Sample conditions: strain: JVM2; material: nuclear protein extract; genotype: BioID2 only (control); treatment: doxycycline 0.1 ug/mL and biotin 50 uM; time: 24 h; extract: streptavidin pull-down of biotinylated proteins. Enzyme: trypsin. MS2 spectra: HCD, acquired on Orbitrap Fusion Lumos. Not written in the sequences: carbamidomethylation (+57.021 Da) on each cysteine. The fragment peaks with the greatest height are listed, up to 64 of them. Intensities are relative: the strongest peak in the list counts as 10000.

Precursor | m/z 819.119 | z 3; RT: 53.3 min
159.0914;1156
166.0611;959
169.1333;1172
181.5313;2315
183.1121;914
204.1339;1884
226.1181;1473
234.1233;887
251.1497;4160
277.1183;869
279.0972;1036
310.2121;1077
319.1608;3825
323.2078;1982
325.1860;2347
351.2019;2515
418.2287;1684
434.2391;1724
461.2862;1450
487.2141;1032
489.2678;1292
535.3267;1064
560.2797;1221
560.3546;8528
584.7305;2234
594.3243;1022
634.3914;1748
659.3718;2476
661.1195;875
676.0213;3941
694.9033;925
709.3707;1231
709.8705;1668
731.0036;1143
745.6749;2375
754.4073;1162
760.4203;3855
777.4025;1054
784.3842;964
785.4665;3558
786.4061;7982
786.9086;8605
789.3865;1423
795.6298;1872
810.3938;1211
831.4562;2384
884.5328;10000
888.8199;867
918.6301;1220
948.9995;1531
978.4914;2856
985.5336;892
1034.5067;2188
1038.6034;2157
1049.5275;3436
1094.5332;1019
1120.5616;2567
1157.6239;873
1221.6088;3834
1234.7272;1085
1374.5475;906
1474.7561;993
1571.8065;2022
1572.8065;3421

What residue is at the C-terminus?
Residue: lysine (K).

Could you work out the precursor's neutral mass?
First m/z − 1.00728, then × 3: 2454.335 Da.

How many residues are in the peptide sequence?
Peptide length = 25 residues.

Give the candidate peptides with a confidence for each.
- IHPLVPQVPGPVTAAM[Oxidation]ATGLAVN[Deamidated]GK | 99%

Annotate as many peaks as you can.
y2 +GK 204.1339
y3 +N[Deamidated] 319.1608
y4 +V 418.2287
y5 +A 489.2678
y7 +GL 659.3718
y8 +T 760.4203
y9 +A 831.4562
y10 +M[Oxidation] 978.4914
y11 +A 1049.5275
y12 +A 1120.5616
y13 +T 1221.6088
y15++ +PV 709.3707
y16 +G 1474.7561
y17 +P 1571.8065
y17++ 786.4061
b2 +IH 251.1497
b4 +PL 461.2862
b5 +V 560.3546
b7 +PQ 785.4665
b8 +V 884.5328
b10 +PG 1038.6034
b12 +PV 1234.7272
y11-CH4SO 985.5336
y17-CH4SO++ 754.4073
y17-H2O++ 777.4025
b14-H2O++ 694.9033
PQ internal 226.1181
PLV internal 310.2121
VPQ internal 325.1860
VPGP internal 351.2019
PLVPQ internal 535.3267
PLVPQV internal 634.3914
y15++ 13C 709.8705
y17++ 13C 786.9086
y17 13C 1572.8065

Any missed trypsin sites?
None were missed.

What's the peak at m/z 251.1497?
That peak, m/z 251.1497, is b2: the first 2 residues (IH), charge 1+.

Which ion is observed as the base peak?
m/z 884.5328: b8, the first 8 residues (IHPLVPQV), charge 1+.

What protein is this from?
Chromodomain Y-like protein (CDYL, Q9Y232), residues 260 to 284.